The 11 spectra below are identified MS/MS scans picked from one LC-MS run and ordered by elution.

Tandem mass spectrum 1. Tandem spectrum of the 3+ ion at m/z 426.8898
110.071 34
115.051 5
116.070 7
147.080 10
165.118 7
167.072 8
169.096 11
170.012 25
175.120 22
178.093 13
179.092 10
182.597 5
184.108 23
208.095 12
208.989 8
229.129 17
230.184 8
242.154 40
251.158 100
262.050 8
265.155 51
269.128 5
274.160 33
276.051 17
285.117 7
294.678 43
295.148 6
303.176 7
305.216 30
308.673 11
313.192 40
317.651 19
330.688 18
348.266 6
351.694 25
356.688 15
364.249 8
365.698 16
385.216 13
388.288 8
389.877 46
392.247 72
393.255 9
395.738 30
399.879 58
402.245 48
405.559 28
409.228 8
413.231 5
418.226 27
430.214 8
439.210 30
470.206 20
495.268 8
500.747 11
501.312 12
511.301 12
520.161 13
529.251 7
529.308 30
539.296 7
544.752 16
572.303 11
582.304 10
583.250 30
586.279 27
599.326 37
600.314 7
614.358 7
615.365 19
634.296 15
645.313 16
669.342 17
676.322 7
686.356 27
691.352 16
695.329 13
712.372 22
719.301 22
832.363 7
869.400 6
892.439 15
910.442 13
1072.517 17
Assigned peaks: {"175.120": "y1 +R", "303.176": "y2 +Q", "402.245": "y3 +V", "392.247": "b1 +[+304.2071]-S", "529.308": "b2 +H", "265.155": "b2^2+", "308.673": "b3^2+ +S", "365.698": "b4^2+ +N", "439.210": "b5^2+ +M[+15.9949]", "385.216": "y3-17", "599.326": "y5-64", "686.356": "y6-64", "869.400": "y7-18", "511.301": "b2-18", "712.372": "b4-18", "356.688": "b4-18^2+", "430.214": "b5-18^2+", "364.249": "a1", "501.312": "a2", "405.559": "p-64^3+", "110.071": "immonium H", "305.216": "cleaved tag"}
Suggested sequence: [+304.2071]-SHSNM[+15.9949]VQR (0.99)
Monoisotopic mass: 1277.6471 Da
Mass error: +0.4 ppm
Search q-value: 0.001
Measured neutral mass: 1277.648 Da

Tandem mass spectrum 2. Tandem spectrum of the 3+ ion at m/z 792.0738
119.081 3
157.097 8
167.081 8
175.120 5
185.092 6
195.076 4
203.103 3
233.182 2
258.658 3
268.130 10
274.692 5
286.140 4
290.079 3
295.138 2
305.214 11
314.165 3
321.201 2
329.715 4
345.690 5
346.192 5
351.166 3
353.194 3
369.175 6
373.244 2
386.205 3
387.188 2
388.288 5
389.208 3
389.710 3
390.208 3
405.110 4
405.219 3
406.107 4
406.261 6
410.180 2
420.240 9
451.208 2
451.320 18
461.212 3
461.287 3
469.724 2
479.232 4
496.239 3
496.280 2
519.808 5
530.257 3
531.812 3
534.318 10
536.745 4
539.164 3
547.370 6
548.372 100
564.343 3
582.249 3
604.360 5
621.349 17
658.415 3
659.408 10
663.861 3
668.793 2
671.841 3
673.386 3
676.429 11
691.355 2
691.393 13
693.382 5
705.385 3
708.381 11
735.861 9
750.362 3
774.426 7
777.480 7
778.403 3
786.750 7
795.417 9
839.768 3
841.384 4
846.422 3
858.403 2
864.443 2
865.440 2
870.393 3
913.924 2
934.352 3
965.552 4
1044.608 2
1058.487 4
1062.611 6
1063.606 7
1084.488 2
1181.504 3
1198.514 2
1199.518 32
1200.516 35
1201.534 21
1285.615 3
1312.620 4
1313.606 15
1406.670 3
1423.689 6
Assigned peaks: {"451.320": "y1 +K[+304.2071]", "548.372": "y2 +P", "274.692": "y2^2+", "676.429": "y3 +Q", "777.480": "y4 +T", "965.552": "y6 +ST", "1062.611": "y7 +P", "531.812": "y7^2+", "406.261": "b1 +[+304.2071]-T", "534.318": "b2 +Q", "621.349": "b3 +S", "708.381": "b4 +S", "795.417": "b5 +S", "1084.488": "b7 +C[+57.0215]E", "1199.518": "b8 +D", "1312.620": "b9 +L", "659.408": "y3-17", "1044.608": "y7-18", "691.355": "b4-17", "1181.504": "b8-18", "157.097": "internal PS-28", "167.081": "internal PS-18", "185.092": "internal PS", "203.103": "internal TT", "268.130": "internal PST-18", "286.140": "internal PST", "290.079": "internal C[+57.0215]E", "387.188": "internal PSTT", "405.110": "internal C[+57.0215]ED", "305.214": "cleaved tag", "1063.606": "y7 13C", "1200.516": "b8 13C"}
Suggested sequence: [+304.2071]-TQSSSC[+57.0215]EDLPSTTQPK[+304.2071] (0.99)
Monoisotopic mass: 2373.1979 Da
Mass error: +0.7 ppm
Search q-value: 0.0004
Measured neutral mass: 2373.200 Da

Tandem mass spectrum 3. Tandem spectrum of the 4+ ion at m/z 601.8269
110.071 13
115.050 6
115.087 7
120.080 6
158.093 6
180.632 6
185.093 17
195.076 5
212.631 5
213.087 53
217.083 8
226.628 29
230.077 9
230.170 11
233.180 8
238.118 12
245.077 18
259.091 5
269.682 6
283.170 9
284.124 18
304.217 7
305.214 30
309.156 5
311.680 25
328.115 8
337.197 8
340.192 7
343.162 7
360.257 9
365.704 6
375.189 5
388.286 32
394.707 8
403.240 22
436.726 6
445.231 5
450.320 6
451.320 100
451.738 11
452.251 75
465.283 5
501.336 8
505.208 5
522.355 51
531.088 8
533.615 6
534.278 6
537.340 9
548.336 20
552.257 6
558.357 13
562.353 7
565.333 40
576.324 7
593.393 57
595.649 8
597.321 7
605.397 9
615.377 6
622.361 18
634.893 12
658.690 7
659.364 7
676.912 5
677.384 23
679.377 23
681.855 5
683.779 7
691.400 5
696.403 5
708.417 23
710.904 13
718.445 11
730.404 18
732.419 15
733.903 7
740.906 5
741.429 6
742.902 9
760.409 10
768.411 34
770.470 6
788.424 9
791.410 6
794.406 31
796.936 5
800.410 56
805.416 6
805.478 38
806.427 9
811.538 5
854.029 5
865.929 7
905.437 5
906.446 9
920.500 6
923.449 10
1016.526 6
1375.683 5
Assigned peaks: {"451.320": "y1 +K[+304.2071]", "522.355": "y2 +A", "593.393": "y3 +A", "708.417": "y4 +D", "805.478": "y5 +P", "403.240": "y5^2+", "920.500": "y6 +D", "676.912": "y7^2+ +K[+304.2071]", "741.429": "y8^2+ +E", "452.251": "b1 +[+304.2071]-M[+15.9949]", "565.333": "b2 +L", "622.361": "b3 +G", "679.377": "b4 +G", "794.406": "b5 +D", "923.449": "b6 +E", "742.902": "b8^2+ +EK[+304.2071]", "800.410": "b9^2+ +D", "906.446": "b11^2+ +PD", "691.400": "y4-17", "732.419": "y8-18^2+", "796.936": "y9-18^2+", "501.336": "b2-64", "558.357": "b3-64", "615.377": "b4-64", "730.404": "b5-64", "905.437": "b6-18", "733.903": "b8-18^2+", "791.410": "b9-18^2+", "537.340": "a2", "597.321": "p-18^4+", "115.050": "internal GG", "185.093": "internal DP-28", "213.087": "internal DP", "217.083": "internal DE-28", "230.077": "internal GGD", "245.077": "internal DE", "259.091": "internal EE", "284.124": "internal PDA", "328.115": "internal DPD", "343.162": "internal LGGD", "548.336": "internal K[+304.2071]D", "562.353": "internal EK[+304.2071]", "806.427": "internal DEEK[+304.2071]", "305.214": "cleaved tag"}
Suggested sequence: [+304.2071]-M[+15.9949]LGGDEEK[+304.2071]DPDAAK[+304.2071] (0.99)
Monoisotopic mass: 2403.2773 Da
Mass error: +0.5 ppm
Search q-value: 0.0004
Measured neutral mass: 2403.278 Da

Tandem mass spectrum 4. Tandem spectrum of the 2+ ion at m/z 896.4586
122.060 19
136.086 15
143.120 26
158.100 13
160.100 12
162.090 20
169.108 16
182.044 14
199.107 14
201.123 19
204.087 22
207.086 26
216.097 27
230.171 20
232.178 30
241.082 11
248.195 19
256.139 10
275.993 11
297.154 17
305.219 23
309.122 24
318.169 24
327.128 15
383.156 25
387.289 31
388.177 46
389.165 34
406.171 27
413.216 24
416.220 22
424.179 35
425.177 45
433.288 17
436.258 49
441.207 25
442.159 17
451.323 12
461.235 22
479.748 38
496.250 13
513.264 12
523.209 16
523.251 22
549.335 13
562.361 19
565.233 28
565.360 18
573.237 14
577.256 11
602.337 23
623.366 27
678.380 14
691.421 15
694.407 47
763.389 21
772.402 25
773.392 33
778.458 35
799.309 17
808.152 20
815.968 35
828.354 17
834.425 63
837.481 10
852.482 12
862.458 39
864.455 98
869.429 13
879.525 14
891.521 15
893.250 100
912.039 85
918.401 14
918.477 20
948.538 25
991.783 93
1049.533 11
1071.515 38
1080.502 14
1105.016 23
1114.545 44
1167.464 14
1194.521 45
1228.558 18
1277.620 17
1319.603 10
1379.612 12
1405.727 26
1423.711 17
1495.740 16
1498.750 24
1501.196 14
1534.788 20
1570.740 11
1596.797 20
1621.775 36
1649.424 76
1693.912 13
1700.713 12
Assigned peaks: {"451.323": "y1 +K[+304.2071]", "565.360": "y2 +N", "694.407": "y3 +E", "852.482": "y5 +GT", "1114.545": "y7 +M[+15.9949]D", "436.258": "b1 +[+304.2071]-M", "549.335": "b2 +I", "678.380": "b3 +E", "1080.502": "b7-18"}
Suggested sequence: [+304.2071]-MIEM[+15.9949]DGTENK[+304.2071] (0.90)
Monoisotopic mass: 1790.9040 Da
Mass error: -0.7 ppm
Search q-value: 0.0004
Measured neutral mass: 1790.903 Da

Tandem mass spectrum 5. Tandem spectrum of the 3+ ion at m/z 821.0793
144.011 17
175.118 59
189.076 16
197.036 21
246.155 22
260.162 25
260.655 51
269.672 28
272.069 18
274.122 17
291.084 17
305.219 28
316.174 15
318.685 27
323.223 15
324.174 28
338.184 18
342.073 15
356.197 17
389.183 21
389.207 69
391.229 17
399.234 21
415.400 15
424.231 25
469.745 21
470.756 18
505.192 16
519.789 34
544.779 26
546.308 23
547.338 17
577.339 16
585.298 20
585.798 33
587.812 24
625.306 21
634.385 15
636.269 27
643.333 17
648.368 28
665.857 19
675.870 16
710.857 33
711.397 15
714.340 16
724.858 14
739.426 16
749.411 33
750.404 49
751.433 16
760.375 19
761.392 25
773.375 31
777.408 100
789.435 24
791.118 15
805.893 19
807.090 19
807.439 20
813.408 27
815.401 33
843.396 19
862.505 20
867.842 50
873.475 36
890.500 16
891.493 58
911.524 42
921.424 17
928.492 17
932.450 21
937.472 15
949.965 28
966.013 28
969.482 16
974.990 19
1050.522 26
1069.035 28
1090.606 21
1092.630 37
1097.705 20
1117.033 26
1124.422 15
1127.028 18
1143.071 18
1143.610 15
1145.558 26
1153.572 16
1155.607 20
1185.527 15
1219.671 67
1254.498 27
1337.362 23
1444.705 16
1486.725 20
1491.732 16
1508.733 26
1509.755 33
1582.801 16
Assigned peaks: {"175.118": "y1 +R", "648.368": "b3 +[+304.2071]-SQQ", "777.408": "b4 +E", "890.500": "b5 +I", "1050.522": "b6 +C[+57.0215]", "949.965": "b13^2+", "399.234": "y3-17", "750.404": "y6-64", "1090.606": "y9-64", "760.375": "b4-17", "873.475": "b5-17", "749.411": "a4", "815.401": "p-17^3+"}
Suggested sequence: [+304.2071]-SQQEIC[+57.0215]EQLNINHM[+15.9949]IQR (0.90)
Monoisotopic mass: 2460.2174 Da
Mass error: -0.5 ppm
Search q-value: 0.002
Measured neutral mass: 2460.216 Da

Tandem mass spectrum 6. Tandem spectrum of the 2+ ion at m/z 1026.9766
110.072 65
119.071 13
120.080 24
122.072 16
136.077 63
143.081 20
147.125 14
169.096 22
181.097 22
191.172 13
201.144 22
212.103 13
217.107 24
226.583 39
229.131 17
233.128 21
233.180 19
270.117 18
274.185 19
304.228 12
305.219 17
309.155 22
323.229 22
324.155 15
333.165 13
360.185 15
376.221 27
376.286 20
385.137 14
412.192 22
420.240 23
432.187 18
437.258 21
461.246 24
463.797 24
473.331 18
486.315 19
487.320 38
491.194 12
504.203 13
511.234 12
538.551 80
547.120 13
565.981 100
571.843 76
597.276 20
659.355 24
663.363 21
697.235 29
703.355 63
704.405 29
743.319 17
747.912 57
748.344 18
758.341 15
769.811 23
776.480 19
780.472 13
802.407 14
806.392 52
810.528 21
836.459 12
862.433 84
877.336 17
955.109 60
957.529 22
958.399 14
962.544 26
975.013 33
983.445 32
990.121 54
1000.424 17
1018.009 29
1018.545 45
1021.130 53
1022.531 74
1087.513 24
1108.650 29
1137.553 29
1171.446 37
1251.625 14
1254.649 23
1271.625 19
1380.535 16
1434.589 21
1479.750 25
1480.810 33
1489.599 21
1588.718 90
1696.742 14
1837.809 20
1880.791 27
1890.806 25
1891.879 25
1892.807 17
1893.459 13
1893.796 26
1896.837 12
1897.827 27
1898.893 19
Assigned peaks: {"461.246": "y5", "836.459": "y8 +YIV", "1022.531": "y10 +GE", "1137.553": "y11 +D", "1588.718": "y15", "1380.535": "b9", "229.131": "y2-17", "437.258": "a1", "597.276": "a2", "120.080": "immonium F", "136.077": "immonium Y"}
Suggested sequence: [+304.2071]-C[+57.0215]C[+57.0215]FSGDGEYIVAGSAR (0.90)
Monoisotopic mass: 2051.9366 Da
Mass error: +1.0 ppm
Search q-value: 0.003
Measured neutral mass: 2051.939 Da

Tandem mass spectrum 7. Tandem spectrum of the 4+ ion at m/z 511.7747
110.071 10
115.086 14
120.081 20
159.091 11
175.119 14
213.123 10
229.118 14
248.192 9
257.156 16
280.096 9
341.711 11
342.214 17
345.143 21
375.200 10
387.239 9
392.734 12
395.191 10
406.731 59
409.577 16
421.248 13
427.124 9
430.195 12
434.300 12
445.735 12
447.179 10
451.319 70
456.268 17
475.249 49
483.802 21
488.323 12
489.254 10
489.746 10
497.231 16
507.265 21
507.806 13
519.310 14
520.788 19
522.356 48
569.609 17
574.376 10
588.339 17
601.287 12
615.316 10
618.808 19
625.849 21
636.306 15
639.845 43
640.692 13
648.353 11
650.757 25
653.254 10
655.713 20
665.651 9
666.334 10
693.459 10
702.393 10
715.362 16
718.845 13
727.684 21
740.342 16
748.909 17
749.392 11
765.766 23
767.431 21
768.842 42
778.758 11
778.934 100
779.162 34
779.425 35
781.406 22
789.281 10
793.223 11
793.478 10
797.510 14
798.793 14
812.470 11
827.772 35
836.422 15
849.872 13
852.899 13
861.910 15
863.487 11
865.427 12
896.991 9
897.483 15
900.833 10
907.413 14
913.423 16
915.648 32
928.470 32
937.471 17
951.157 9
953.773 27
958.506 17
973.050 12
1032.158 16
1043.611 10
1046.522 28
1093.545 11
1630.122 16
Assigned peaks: {"175.119": "y1 +R", "507.265": "y4 +QGF", "636.306": "y5 +E", "749.392": "y6 +L", "375.200": "y6^2+", "257.156": "b2^2+ +[+304.2071]-AH", "342.214": "b4^2+ +GL", "812.470": "b5 +E", "406.731": "b5^2+", "456.268": "b6^2+ +V", "520.788": "b7^2+ +E", "648.353": "b10^2+ +PSA", "489.254": "y4-18", "110.071": "immonium H", "120.081": "immonium F"}
Suggested sequence: [+304.2071]-AHGLEVEPSALEQGFR (0.90)
Monoisotopic mass: 2043.0710 Da
Mass error: -0.6 ppm
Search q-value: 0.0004
Measured neutral mass: 2043.070 Da

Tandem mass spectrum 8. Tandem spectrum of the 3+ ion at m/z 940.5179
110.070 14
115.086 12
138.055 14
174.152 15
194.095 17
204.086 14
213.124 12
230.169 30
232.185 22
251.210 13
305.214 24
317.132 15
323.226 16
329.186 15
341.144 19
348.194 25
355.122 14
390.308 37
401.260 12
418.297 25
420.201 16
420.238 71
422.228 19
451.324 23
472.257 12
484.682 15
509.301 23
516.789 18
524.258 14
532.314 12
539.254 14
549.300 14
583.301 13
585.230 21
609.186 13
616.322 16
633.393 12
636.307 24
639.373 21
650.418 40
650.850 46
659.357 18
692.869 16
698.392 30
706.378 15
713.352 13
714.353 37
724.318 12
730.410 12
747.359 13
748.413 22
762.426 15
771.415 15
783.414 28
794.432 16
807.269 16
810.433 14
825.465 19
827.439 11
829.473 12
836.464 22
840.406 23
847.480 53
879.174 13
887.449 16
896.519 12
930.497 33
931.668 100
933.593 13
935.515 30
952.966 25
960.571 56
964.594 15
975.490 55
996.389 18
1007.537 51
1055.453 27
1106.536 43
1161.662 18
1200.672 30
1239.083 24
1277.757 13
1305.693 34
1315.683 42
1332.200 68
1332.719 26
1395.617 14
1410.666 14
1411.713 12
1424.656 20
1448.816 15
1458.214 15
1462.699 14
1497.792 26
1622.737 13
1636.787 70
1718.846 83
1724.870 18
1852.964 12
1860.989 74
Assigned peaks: {"451.324": "y1 +K[+304.2071]", "650.418": "y3 +AQ", "930.497": "y13^2+", "1200.672": "y18^2+", "420.238": "b1 +[+304.2071]-D", "748.413": "b4 +QIS", "847.480": "b5 +V", "960.571": "b6 +L", "762.426": "y4-17", "730.410": "b4-18", "829.473": "b5-18", "1411.713": "b10-17", "633.393": "a3", "305.214": "cleaved tag"}
Suggested sequence: [+304.2071]-DQISVLPNEQDLVREEAQK[+304.2071] (0.90)
Monoisotopic mass: 2818.5322 Da
Mass error: -0.1 ppm
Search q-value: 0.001
Measured neutral mass: 2818.532 Da

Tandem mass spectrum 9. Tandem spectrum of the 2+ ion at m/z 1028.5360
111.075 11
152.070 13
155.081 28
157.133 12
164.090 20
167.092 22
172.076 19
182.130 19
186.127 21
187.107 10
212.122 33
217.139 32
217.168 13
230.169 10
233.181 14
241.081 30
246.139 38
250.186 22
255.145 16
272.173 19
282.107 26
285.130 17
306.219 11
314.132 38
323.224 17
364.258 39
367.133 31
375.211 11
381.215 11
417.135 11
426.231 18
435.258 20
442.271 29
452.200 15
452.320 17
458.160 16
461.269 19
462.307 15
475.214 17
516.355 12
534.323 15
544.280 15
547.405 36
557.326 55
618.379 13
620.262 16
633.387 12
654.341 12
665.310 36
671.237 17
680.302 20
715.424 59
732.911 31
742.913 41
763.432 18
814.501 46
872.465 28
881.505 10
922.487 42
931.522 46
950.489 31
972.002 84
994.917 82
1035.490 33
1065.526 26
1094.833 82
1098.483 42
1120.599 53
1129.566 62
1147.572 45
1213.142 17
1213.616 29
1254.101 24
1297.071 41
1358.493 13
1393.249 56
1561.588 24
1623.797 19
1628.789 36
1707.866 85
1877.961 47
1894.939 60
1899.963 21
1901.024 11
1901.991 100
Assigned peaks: {"272.173": "y2 +PR", "442.271": "y4 +GI", "1147.572": "y10", "1623.797": "y14", "534.323": "b2 +[+304.2071]-QT", "633.387": "b3 +V", "255.145": "y2-17", "1129.566": "y10-18"}
Suggested sequence: [+304.2071]-QTVEFLYEENGGIPR (0.90)
Monoisotopic mass: 2055.0598 Da
Mass error: -1.1 ppm
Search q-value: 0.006
Measured neutral mass: 2055.057 Da

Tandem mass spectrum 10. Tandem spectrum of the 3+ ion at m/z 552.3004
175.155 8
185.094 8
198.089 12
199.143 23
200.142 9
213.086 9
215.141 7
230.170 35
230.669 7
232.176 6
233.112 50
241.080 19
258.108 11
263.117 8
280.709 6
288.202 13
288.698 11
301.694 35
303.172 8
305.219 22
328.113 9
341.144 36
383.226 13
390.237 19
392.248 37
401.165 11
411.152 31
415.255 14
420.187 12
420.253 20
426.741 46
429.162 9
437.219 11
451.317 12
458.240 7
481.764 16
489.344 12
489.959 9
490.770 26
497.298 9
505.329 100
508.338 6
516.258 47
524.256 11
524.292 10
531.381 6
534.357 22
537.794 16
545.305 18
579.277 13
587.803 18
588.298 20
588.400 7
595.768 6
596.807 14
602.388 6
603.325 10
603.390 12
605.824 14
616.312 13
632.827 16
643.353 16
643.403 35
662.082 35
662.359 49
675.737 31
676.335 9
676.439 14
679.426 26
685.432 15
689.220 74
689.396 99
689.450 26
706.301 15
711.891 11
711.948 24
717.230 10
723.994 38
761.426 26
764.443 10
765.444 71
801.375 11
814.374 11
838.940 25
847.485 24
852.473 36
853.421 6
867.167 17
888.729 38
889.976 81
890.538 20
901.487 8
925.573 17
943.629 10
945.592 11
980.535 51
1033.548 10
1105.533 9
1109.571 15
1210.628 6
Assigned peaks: {"233.112": "y2 +VD", "392.248": "b1 +[+304.2071]-S", "505.329": "b2 +I", "602.388": "b3 +P", "765.444": "b4 +Y", "852.473": "b5 +S", "980.535": "b6 +Q", "1109.571": "b7 +E", "1210.628": "b8 +T"}
Suggested sequence: [+304.2071]-SIPYSQETLVVD (0.99)
Monoisotopic mass: 1653.8786 Da
Mass error: +0.5 ppm
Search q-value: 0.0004
Measured neutral mass: 1653.879 Da

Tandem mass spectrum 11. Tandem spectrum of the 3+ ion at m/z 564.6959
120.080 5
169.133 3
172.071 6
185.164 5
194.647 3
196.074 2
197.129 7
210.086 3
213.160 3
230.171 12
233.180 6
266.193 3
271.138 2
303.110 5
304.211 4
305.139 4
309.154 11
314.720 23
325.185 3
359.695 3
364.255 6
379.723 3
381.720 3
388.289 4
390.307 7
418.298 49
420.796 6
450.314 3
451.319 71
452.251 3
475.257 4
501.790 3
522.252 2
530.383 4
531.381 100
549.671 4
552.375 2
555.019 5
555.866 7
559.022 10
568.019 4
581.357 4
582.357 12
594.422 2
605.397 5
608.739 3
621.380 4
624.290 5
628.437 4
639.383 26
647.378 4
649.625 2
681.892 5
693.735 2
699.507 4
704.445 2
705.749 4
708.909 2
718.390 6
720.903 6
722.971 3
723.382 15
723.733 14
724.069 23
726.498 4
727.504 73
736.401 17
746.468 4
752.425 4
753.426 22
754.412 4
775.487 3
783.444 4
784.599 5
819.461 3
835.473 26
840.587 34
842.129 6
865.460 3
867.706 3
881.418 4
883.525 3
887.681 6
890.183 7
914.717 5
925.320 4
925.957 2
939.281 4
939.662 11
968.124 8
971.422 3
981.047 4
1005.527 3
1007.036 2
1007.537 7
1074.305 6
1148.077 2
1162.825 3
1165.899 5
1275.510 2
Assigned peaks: {"451.319": "y1 +K[+304.2071]", "582.357": "y2 +M", "639.383": "y3 +G", "753.426": "y4 +N", "581.357": "y8^2+", "418.298": "b1 +[+304.2071]-L", "531.381": "b2 +I", "628.437": "b3 +P", "727.504": "b4 +V", "840.587": "b5 +L", "939.662": "b6 +V", "736.401": "y4-17", "835.473": "y5-17", "390.307": "a1", "699.507": "a4", "559.022": "p-17^3+", "169.133": "internal PV-28", "172.071": "internal NG", "185.164": "internal VL-28", "197.129": "internal PV", "213.160": "internal VL", "271.138": "internal VNG", "303.110": "internal NGM"}
Suggested sequence: [+304.2071]-LIPVLVNGMK[+304.2071] (0.99)
Monoisotopic mass: 1691.0665 Da
Mass error: -0.4 ppm
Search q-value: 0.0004
Measured neutral mass: 1691.066 Da

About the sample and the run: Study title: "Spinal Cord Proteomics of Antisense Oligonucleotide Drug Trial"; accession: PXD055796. The sample was prepared from Homo sapiens. Post-mortem spinal cord tissue from C9orf72 ALS patients treated with the antisense oligonucleotide BIIB078, untreated C9orf72 ALS cases and controls was profiled by global proteomics to assess target engagement and proteome changes. Samples were TMT-multiplexed in two batches, each fractionated offline by high-pH reversed-phase chromatography. The sample: run type: fraction series; material: spinal cord tissue; extract: high-pH reversed-phase peptide fraction; fraction: 60. The proteins underwent trypsin digestion. Instrument: Orbitrap Astral, HCD.